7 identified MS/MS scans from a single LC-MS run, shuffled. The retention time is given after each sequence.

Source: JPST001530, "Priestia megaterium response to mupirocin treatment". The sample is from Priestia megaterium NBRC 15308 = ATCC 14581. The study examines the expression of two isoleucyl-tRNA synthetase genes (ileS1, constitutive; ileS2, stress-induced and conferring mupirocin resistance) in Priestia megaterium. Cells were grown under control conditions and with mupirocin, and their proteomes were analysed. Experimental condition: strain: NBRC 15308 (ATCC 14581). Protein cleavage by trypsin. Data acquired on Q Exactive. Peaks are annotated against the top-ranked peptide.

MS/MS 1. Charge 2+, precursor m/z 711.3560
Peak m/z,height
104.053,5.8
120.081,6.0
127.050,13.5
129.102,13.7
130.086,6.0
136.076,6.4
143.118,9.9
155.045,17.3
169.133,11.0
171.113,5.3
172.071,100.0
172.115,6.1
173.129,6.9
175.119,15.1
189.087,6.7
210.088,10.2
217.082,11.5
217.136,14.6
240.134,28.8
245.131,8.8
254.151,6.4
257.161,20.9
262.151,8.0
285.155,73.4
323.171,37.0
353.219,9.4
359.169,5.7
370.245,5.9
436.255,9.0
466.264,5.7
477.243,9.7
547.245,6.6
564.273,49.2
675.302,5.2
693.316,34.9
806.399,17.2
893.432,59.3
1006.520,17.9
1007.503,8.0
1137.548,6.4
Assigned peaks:
mz,ion
104.053,M immonium
155.045,b2-NH3
172.071,b2
175.119,y1
189.087,internal ST
217.082,internal ES
217.136,internal LM-CO
245.131,internal LM
257.161,a3
262.151,y2
285.155,b3
359.169,y3-NH3
477.243,y4
547.245,y5-NH3
564.273,y5
675.302,y6-H2O
693.316,y6
806.399,y7
893.432,y8
1006.520,y9
1137.548,y10
Hits:
- GNLMLSLESTNSR (prob. 99%)
RT: 62.5 min

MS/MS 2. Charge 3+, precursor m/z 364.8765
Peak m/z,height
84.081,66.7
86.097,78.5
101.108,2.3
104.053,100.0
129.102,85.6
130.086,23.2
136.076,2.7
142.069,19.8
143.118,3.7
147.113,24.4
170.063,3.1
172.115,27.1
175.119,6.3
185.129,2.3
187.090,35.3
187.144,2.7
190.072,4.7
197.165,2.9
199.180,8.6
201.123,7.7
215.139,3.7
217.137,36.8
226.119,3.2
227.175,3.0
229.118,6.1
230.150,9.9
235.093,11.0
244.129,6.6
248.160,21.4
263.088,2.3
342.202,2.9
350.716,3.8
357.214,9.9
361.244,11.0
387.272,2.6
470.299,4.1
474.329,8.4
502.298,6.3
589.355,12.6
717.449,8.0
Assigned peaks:
mz,ion
84.081,K-NH3 immonium
86.097,L/I immonium
101.108,K immonium
104.053,M immonium
129.102,y1-H2O
130.086,y1-NH3
147.113,y1
187.144,internal LT-CO
199.180,internal IL-CO
201.123,internal DI-CO
215.139,internal LT
227.175,internal IL
229.118,internal DI
230.150,y2-H2O
235.093,a2
244.129,internal KD
248.160,y2
263.088,b2
342.202,internal DIL
350.716,y6-NH3++
357.214,internal IKD
361.244,y3
470.299,internal IKDI
474.329,y4
589.355,y5
717.449,y6
Hits:
- MMIKDILTK (prob. 99%)
RT: 50.6 min

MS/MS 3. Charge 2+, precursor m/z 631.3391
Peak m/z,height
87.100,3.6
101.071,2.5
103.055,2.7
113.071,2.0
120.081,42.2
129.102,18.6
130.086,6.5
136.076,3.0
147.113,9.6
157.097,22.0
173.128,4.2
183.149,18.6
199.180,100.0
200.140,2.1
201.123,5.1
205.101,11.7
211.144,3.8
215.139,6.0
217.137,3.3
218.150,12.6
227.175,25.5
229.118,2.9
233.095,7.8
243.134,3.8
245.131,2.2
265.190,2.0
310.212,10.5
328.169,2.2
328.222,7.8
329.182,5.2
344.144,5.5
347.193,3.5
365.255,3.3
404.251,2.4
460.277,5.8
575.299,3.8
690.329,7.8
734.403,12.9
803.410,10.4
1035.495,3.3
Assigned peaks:
mz,ion
129.102,y1-H2O
130.086,y1-NH3
147.113,y1
199.180,a2
200.140,y2-H2O
201.123,y2-NH3
205.101,internal TM-CO
215.139,internal IT
217.137,internal MI-CO
218.150,y2
227.175,b2
229.118,internal ID
233.095,internal TM
243.134,internal LE
245.131,internal MI
310.212,b3-H2O
328.222,b3
329.182,y3-H2O
344.144,internal IDD
347.193,y3
460.277,y4
575.299,y5
690.329,y6
803.410,y7
1035.495,y9
Hits:
- LITMIDDLEAK (prob. 99%)
RT: 78.1 min

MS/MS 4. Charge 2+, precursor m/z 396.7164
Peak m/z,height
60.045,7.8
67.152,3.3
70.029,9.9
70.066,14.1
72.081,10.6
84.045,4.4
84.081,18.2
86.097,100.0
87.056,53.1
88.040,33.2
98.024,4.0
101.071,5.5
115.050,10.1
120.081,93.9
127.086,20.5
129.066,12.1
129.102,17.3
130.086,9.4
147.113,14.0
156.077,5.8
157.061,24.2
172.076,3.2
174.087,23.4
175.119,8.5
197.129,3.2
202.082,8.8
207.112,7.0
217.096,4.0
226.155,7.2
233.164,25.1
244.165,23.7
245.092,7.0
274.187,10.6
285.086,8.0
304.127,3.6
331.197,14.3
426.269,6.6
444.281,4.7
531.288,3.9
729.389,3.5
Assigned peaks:
mz,ion
60.045,S immonium
70.066,P immonium
84.081,K-NH3 immonium
86.097,L/I immonium
87.056,a1
120.081,F immonium
129.102,y1-H2O
130.086,y1-NH3
147.113,y1
174.087,a2
202.082,b2
226.155,y2-H2O
244.165,y2
331.197,y3
426.269,y4-H2O
444.281,y4
Hits:
- NSFLSPK (prob. 99%)
RT: 25.6 min

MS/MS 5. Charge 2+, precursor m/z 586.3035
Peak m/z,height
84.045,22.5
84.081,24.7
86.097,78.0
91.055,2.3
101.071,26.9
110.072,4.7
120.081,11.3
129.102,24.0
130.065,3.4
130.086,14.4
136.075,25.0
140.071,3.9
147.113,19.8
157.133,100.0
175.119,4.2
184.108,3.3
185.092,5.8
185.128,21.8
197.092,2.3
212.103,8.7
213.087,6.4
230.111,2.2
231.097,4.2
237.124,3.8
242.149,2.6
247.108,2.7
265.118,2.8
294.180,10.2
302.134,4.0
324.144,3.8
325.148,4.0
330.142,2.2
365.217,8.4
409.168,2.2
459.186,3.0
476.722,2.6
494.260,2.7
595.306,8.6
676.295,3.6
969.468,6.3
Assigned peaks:
mz,ion
84.045,E-H2O immonium
84.081,K-NH3 immonium
86.097,L/I immonium
101.071,Q immonium
120.081,F immonium
129.102,y1-H2O
130.086,y1-NH3
136.075,Y immonium
147.113,y1
157.133,a2
185.128,b2
212.103,internal QT-H2O
213.087,internal TE-H2O
230.111,internal QT
231.097,internal TE
237.124,internal TY-CO
242.149,internal IQ
247.108,internal TY-H2O
265.118,internal TY
294.180,y2
302.134,internal TEA
365.217,y3
494.260,y4
595.306,y5
969.468,y8-H2O
Hits:
- AIQTYTEAFK (prob. 99%)
RT: 44.5 min

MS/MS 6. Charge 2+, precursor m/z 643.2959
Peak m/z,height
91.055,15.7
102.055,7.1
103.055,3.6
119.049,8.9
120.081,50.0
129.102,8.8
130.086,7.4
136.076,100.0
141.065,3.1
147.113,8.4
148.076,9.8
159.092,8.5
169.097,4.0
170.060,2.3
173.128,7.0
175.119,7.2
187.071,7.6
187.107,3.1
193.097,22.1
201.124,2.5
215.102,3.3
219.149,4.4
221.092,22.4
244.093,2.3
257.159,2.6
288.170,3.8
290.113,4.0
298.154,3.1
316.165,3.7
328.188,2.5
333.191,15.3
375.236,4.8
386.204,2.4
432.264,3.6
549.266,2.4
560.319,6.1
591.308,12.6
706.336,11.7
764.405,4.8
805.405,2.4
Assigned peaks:
mz,ion
102.055,E immonium
120.081,F immonium
129.102,y1-H2O
130.086,y1-NH3
136.076,Y immonium
147.113,y1
159.092,W immonium
187.071,internal GE
193.097,a2
221.092,b2
244.093,internal GEG
316.165,y2-NH3
333.191,y2
432.264,y3
560.319,y5
764.405,y7
Hits:
- YGEGDGFGAVWK (prob. 99%)
Further peaks fit a co-eluting peptide: VDIVKGEAYFVDSETVR (3+), giving y1 175.119, b2 215.102, b3 328.188, y3 375.236, y5 591.308, y6 706.336, y7 805.405
RT: 68.1 min

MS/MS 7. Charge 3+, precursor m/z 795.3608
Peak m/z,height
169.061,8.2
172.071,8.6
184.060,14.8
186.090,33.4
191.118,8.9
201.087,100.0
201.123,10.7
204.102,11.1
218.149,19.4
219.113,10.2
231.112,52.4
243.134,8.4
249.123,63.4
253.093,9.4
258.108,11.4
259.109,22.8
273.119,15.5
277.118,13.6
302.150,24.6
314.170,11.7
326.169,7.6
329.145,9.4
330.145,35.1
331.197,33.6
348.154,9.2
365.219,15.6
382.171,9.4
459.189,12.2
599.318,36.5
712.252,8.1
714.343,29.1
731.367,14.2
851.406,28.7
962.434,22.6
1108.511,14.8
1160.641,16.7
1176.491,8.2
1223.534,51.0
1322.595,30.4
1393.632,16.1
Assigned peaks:
mz,ion
191.118,internal FA-CO
201.087,internal AE
201.123,y2-NH3
218.149,y2
219.113,internal FA
243.134,internal EL
249.123,a2
253.093,internal HD
258.108,internal QE
259.109,b2-H2O
273.119,internal SGQ
277.118,b2
314.170,internal AEL
329.145,internal QEA
330.145,b3-H2O
348.154,b3
365.219,y3
459.189,b4-H2O
599.318,y5
714.343,y6
851.406,y7
962.434,y8-NH3
1108.511,y9
1223.534,y10
1322.595,y11
1393.632,y12
Hits:
- EFAELSGQEAVDEQHDSFFAK (prob. 99%)
RT: 73.0 min